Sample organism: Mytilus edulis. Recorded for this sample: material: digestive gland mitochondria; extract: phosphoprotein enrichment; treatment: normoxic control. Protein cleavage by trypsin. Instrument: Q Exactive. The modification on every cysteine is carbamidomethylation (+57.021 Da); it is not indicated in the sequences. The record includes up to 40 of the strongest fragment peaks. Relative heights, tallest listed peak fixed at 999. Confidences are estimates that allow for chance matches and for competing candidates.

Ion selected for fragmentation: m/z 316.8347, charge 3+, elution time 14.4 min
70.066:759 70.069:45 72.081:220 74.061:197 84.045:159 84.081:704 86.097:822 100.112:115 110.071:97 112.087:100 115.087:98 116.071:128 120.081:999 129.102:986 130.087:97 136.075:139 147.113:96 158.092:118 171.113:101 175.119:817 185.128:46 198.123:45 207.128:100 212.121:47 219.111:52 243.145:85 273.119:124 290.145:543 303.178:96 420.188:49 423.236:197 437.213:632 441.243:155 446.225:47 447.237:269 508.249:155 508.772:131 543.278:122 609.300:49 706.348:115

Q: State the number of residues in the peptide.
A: 9 residues.

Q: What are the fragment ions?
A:
175.119  y_1 +R
290.145  y_2 +D
437.213  y_3 +F
219.111  y_3^2
508.249  y_4 +A
609.300  y_5 +T
706.348  y_6 +P
243.145  b_3 +GGK
441.243  b_5 +PT
158.092  y_1-NH3
273.119  y_2-NH3
420.188  y_3-NH3
423.236  b_5-H2O
212.121  b_5-H2O^2
70.066  imm. P
74.061  imm. T
84.081  imm. K-NH3
112.087  imm. R-NH3
120.081  imm. F

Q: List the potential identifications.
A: GGKPTAFDR
P(correct): 99%
Could also be: none in contention

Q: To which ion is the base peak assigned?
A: That's imm. F at m/z 120.081, in other words the immonium ion of phenylalanine.